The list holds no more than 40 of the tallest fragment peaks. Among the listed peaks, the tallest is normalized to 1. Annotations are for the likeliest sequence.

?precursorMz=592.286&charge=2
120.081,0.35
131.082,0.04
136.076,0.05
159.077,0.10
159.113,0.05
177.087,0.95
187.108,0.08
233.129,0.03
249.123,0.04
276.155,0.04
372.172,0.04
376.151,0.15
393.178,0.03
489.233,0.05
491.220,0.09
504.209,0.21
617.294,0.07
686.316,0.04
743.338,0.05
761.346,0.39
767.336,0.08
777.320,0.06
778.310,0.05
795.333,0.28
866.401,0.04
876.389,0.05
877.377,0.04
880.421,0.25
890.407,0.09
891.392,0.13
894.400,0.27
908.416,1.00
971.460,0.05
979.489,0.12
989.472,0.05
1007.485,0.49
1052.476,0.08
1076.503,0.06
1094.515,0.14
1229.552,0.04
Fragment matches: y(2) +SA (177.087), y(3) +V (276.155), b(4) (489.233), b(5) +Q (617.294), b(7) +SG (761.346), b(8) +F (908.416), b(9) +V (1007.485), b(10) +S (1094.515), y(2)-H2O (159.077), y(10)-H2O (1052.476), b(6)-H2O (686.316), b(7)-H2O (743.338), b(8)-H2O (890.407), b(8)-NH3 (891.392), b(9)-H2O (989.472), b(10)-H2O (1076.503), a(8) (880.421), a(9) (979.489), internal VS-CO (159.113), internal VS (187.108), internal PYD (376.151), internal PYDQ (504.209), F immonium (120.081), Y immonium (136.076)
Candidates, best first:
- IPYDQSGFVSA | 99%
Chemical formula: C54H78N12O18; Calculated mass: 1182.5557 Da; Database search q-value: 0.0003; Organism: Homo sapiens; Observed mass: 1182.557 Da; Stretches of unproven order: I1-D4, S6-G7

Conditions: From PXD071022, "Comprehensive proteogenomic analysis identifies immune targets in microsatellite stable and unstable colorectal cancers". The sample originates from Homo sapiens. Conditions of this sample: material: primary tumor tissue (large intestine); clinical group: mucinous adenocarcinoma; extract: HLA class I peptides (W6/32 immunoprecipitation). The samples were not digested with a protease. The mass spectrometer used for acquisition was Orbitrap Ascend.